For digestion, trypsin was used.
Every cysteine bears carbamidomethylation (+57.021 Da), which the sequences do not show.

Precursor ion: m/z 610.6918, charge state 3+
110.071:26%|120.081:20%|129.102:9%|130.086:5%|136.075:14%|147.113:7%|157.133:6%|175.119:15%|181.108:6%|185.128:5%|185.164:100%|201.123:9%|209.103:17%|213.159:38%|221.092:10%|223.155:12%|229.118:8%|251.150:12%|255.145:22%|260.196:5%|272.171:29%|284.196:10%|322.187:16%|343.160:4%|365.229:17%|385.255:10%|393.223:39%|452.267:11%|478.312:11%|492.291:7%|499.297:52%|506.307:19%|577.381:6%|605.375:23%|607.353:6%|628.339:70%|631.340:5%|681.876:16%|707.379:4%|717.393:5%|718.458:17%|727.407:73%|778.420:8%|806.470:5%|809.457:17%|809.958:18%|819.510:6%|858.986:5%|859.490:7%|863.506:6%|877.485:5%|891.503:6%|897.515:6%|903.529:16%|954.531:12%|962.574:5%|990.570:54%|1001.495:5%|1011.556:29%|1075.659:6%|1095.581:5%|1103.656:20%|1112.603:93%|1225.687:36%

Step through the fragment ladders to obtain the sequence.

With a charge of 3+, the precursor at m/z 610.6918 amounts to 1829.054 Da as a neutral molecule.

y-ion ladder, read starting at the C-terminus, from H2O plus a proton (19.018):
y1 175.119: +156.101 = R
y2 272.171: +97.052 = P
y3 385.255: +113.084 = L/I
y4 499.297: +114.042 = N
y5 628.339: +129.042 = E
y6 727.407: +99.068 = V
y8 897.515: +170.108 = a gap, perhaps A + V, or G + L/I
y9 954.531: +57.016 = G
y10 1011.556: +57.025 = G
y11 1112.603: +101.047 = T
y12 1225.687: +113.084 = L/I
Step from the final y ion to the whole peptide (MH+): 604.37 = a gap that this step does not resolve

b-ion ladder, read starting at the N-terminus, from a single proton (1.007):
b2 213.159: +212.152 = a gap, perhaps L/I + V
b3 284.196: +71.037 = A
b? 605.375: +321.179 = a gap that this step does not resolve
b? 718.458: +113.083 = L/I
b? 819.510: +101.052 = T
b? 990.570: +171.060 = a gap, perhaps G + N
b? 1103.656: +113.086 = L/I

Across the two ladders, b 990.570 to the complement of y 897.515: 57.02 = G

What the steps support is [212.152 Da]A[321.179 Da]LTGGGLVENLPR; they leave the rest open. Read L as L or I.

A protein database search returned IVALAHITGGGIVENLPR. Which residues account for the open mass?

212.152 = IV (calculated 212.152)
321.179 = LAH (calculated 321.180)
Whole peptide: calculated 1829.052 Da, measured 1829.054.

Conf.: confident
Fragment assignments:
mz,ion
185.16,a2
1112.60,y11
727.41,y6
628.34,y5
990.57,b11
499.30,y4
393.22,int. ALAH
213.16,b2
1225.69,y12
1011.56,y10
272.17,y2
110.07,immonium H
605.38,b6
255.15,y2-NH3
1103.66,b12
809.96,y16++ M+1
718.46,b7
209.10,int. AH
809.46,y16++
322.19,int. LAH
681.88,y13++
175.12,y1
223.16,int. HI-CO
251.15,int. HI
954.53,y9
284.20,b3
385.26,y3
201.12,int. VE-CO
229.12,int. VE
859.49,y17++ M+1
1075.66,a12
819.51,b8
897.52,y8
157.13,int. AL-CO
577.38,a6
181.11,int. AH-CO
185.13,int. AL
1095.58,y11-NH3
858.99,y17++
717.39,y14++
962.57,a11
343.16,int. VEN